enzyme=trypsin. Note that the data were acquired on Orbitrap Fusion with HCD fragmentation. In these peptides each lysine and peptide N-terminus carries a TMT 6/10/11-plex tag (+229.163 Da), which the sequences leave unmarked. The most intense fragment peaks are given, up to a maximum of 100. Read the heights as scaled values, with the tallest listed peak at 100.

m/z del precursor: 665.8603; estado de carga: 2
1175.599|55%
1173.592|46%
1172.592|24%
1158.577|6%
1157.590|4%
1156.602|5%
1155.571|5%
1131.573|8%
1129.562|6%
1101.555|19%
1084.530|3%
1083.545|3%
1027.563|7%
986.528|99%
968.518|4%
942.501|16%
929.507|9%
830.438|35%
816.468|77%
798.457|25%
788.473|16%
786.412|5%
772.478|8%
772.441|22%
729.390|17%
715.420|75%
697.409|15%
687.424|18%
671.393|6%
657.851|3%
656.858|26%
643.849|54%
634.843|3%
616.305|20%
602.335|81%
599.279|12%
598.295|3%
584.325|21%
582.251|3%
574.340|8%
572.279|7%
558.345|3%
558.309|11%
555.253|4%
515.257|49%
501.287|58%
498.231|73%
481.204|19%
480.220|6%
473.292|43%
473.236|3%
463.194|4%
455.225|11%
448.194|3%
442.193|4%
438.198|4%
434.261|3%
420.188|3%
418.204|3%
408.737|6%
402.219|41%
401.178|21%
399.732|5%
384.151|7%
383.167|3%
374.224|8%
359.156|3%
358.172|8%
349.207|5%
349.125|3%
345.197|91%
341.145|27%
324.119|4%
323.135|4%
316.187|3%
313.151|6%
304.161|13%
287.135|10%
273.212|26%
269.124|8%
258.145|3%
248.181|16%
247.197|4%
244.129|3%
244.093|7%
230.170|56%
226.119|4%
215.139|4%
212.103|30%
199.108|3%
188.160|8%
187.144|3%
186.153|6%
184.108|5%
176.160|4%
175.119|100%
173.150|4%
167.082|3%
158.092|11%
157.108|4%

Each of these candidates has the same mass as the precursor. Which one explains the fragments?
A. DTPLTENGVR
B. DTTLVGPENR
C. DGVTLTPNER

(C)
Matched b and y ions per candidate: 4 for A, 8 for B and 17 for C.

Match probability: 99%
Interpreted peaks: 157.108 -> y_1-H2O; 158.092 -> y_1-NH3; 175.119 -> y_1; 184.108 -> int(PN-CO); 187.144 -> int(TL-CO); 199.108 -> int(TP); 212.103 -> int(PN); 215.139 -> int(TL); 230.170 -> tag ion; 244.093 -> int(NE); 258.145 -> int(GVT); 287.135 -> y_2-NH3; 304.161 -> y_2; 313.151 -> int(TPN); 316.187 -> int(TLT); 323.135 -> int(PNE-H2O); 341.145 -> int(PNE); 345.197 -> b_1; 374.224 -> a_2; 401.178 -> y_3-NH3; 402.219 -> b_2; 418.204 -> y_3; 442.193 -> int(TPNE); 473.292 -> a_3; 498.231 -> y_4-NH3; 501.287 -> b_3; 515.257 -> y_4; 574.340 -> a_4; 584.325 -> b_4-H2O; 598.295 -> y_5-H2O; 599.279 -> y_5-NH3; 602.335 -> b_4; 616.305 -> y_5; 656.858 -> p-H2O++; 687.424 -> a_5; 697.409 -> b_5-H2O; 715.420 -> b_5; 729.390 -> y_6; 788.473 -> a_6; 798.457 -> b_6-H2O; 816.468 -> b_6; 830.438 -> y_7; 929.507 -> y_8; 968.518 -> y_9-H2O; 986.528 -> y_9; 1027.563 -> b_8; 1156.602 -> b_9